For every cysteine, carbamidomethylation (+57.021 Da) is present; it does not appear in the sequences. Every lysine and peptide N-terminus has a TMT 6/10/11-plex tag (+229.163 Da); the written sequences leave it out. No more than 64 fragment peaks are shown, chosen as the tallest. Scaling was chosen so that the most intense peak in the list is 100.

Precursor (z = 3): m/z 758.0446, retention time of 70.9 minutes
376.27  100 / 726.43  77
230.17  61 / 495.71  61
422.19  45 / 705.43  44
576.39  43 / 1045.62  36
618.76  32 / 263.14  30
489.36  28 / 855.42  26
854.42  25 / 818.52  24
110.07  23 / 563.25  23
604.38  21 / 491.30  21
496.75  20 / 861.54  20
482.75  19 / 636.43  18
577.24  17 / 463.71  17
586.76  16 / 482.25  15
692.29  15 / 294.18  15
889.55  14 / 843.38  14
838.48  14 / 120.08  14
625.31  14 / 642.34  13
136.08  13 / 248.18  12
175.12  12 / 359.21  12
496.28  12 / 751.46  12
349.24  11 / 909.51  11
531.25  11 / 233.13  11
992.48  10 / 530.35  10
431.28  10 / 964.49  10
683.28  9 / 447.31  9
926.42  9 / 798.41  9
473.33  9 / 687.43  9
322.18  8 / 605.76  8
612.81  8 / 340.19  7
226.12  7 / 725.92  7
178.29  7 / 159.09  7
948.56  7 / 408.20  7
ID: EHEW(diox)M(ox)YTEALESLK
Reliability: probable, 90%
Calculated monoisotopic mass: 2271.1135 Da; Precursor mass error: -0.7 ppm; Explained intensity: 47%; Bonds covered: 11 of 13; Order not fixed by the main ion series: H2-E3, T7-E8
Matched peaks:
* 110.07 = imm H
* 136.08 = imm Y
* 159.09 = imm W
* 230.17 = tag ion
* 359.21 = b1
* 376.27 = y1
* 422.19 = b4(2+)
* 489.36 = y2
* 495.71 = b5(2+)
* 576.39 = y3
* 577.24 = b6(2+)
* 618.76 = b7-18(2+)
* 625.31 = b3
* 683.28 = b8-18(2+)
* 687.43 = y4-18
* 692.29 = b8(2+)
* 705.43 = y4
* 818.52 = y5
* 843.38 = b4
* 889.55 = y6
* 926.42 = b5-64

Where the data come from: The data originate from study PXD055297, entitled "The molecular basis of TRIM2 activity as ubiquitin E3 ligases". Organisms in this study: Homo sapiens and Mus musculus. Conditions of this sample: method: TMT isobaric labelling, high pH reversed-phase fractionation, nanoLC-MS/MS DDA; fraction: fraction 11. Enzymatic digestion was performed using trypsin. The method of fragmentation was HCD.